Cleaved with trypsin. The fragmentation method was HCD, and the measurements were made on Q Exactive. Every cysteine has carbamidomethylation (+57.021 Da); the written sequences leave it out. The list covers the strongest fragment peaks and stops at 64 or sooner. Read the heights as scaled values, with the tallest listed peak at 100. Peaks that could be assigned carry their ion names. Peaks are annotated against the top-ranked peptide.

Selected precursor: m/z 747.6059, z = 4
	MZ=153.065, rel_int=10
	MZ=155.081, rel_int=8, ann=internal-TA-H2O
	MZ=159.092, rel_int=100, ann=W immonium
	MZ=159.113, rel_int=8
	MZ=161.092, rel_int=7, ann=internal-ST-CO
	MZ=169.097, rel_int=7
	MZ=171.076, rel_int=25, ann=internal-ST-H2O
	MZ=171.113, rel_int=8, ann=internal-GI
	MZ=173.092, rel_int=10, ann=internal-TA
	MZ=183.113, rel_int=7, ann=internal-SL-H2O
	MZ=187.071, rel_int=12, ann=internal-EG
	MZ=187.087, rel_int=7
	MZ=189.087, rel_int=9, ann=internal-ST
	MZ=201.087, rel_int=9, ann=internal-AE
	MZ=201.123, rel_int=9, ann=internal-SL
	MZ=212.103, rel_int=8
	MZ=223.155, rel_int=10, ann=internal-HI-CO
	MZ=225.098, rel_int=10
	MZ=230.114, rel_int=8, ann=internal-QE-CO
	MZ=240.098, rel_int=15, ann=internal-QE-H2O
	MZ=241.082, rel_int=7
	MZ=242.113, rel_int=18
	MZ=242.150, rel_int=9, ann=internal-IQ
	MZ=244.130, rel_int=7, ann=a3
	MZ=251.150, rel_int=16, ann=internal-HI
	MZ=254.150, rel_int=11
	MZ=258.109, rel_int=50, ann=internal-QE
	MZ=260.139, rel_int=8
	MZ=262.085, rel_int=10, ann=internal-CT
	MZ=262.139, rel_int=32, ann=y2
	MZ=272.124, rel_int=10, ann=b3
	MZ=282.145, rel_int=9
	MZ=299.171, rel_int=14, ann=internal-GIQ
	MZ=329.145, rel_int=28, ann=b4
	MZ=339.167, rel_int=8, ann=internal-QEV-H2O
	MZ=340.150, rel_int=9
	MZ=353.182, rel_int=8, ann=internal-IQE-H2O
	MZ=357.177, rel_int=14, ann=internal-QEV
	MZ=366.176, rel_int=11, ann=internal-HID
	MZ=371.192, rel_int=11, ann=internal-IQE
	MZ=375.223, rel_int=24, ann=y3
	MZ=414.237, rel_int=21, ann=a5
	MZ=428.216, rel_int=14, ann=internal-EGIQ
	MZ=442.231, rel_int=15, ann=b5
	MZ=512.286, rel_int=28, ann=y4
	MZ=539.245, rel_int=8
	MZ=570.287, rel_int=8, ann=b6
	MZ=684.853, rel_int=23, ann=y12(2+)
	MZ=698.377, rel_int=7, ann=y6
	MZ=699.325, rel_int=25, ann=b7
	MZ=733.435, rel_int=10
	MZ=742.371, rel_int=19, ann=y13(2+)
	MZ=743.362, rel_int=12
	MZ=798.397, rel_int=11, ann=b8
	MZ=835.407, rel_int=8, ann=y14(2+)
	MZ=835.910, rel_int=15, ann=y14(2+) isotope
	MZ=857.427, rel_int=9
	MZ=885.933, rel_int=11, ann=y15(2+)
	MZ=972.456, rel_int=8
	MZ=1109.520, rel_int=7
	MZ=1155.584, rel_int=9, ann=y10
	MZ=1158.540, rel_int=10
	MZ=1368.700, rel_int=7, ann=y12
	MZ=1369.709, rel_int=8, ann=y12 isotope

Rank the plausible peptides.
AAEGIQEVSTACTWN(deam)GRPCSLSVHIDK, very strong

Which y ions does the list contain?
y2, y3, y4, y6, y10, y12, y13, y14 and y15.